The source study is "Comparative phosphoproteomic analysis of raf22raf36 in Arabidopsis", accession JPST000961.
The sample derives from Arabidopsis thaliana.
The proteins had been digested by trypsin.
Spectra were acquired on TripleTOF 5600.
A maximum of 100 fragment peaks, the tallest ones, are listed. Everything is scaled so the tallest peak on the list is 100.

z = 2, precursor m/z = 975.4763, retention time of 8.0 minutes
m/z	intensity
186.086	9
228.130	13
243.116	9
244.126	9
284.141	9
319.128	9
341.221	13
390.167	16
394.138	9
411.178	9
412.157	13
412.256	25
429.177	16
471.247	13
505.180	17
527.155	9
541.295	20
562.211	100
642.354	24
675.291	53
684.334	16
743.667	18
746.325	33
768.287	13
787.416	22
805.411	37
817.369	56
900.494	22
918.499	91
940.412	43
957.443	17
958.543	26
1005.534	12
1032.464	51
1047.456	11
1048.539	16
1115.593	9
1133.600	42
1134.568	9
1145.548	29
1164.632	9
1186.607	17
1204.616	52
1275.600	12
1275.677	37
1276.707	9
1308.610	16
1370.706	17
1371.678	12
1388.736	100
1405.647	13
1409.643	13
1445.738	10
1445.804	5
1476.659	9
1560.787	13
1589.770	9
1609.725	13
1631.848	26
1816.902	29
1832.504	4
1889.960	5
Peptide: VQLAETYLSQAALGDANAD - 99%
PTMs: none | Molecular formula: C83H132N22O32 | Calculated mass: 1948.9378 Da | Precursor mass error: +0.1 ppm | Matched intensity: 73% | Cleavages seen: 16 of 18 | Peptide ends: one end was not made by the enzyme | Residues whose order the peaks leave open: V1-Q2, N17-A18
Assignments:
* 562.211 = y6
* 1388.736 = b13
* 918.499 = b8
* 817.369 = y9
* 675.291 = y7
* 1204.616 = b11
* 1032.464 = y11
* 1133.600 = b10
* 1275.677 = b12
* 805.411 = b7
* 746.325 = y8
* 1145.548 = y12
* 1816.902 = b18
* 1631.848 = b16
* 412.256 = b4
* 642.354 = b6
* 900.494 = b8-18
* 541.295 = b5
* 505.180 = y5
* 1186.607 = b11-18
* 1370.706 = b13-18
* 390.167 = y4
* 1308.610 = y13
* 228.130 = b2
* 341.221 = b3
* 1409.643 = y14
* 1560.787 = b15
* 1609.725 = y16
* 1005.534 = b9
* 1445.738 = b14
* 186.086 = int(AN)
* 319.128 = y3
* 1115.593 = b10-18